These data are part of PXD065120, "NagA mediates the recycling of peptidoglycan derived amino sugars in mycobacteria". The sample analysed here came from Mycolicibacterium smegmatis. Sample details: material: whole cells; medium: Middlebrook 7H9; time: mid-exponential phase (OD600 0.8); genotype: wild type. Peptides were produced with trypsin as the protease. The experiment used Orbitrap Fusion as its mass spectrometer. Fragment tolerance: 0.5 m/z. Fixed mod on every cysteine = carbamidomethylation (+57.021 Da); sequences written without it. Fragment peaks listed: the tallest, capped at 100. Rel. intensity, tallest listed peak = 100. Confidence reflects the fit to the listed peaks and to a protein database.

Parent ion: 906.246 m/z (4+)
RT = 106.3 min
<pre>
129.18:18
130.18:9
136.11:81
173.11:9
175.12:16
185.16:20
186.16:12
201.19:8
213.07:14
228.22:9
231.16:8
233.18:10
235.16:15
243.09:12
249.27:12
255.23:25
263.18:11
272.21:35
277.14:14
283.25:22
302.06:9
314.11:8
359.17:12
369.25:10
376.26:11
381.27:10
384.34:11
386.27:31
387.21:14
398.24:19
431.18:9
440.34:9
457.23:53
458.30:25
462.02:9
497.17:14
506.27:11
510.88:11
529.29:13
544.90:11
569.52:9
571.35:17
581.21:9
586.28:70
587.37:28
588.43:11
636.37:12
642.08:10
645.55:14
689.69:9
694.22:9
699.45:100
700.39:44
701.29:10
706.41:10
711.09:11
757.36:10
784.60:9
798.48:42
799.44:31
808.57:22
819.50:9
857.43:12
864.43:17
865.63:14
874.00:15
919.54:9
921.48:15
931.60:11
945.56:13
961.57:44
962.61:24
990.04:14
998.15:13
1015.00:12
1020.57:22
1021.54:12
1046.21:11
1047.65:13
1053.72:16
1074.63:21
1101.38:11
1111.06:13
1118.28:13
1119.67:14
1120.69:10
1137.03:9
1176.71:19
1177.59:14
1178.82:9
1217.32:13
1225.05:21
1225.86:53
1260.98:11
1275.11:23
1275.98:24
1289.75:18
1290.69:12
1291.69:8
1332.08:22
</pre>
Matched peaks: y1 +R = 175.12, y2 +P = 272.21, y3 +N = 386.27, y4 +A = 457.23, y5 +E = 586.28, y6 +L = 699.45, y7 +V = 798.48, y8 +Y = 961.57, y9 +L = 1074.63, y18^2 = 1053.72, b2 +AT = 173.11, b8^2 = 376.26, b9 +I = 864.43, b10 +G = 921.48, b11 +V = 1020.57, b11^2 = 510.88, b12 +V = 1119.67, b13 +G = 1176.71, b14 +L = 1289.75, b14^2 = 645.55, b17^2 +LNV = 808.57, b20^2 +QYA = 990.04, b21^2 +L = 1046.21, y3-NH3 = 369.25, imm Y = 136.11, y5 iso1 = 587.37, y6 iso1 = 700.39, y8 iso1 = 962.61, b11 iso1 = 1021.54, b12 iso1 = 1120.69, b13 iso1 = 1177.59, b14 iso1 = 1290.69
Best hit: ATEAIAHGIGVVGLLNVQYALKDDVLYVLEANPR
Assignment confidence: 99%
Mods: none; Molecular formula: C164H265N43O49; Theoretical neutral mass: 3620.9566 Da; Species: Mycolicibacterium smegmatis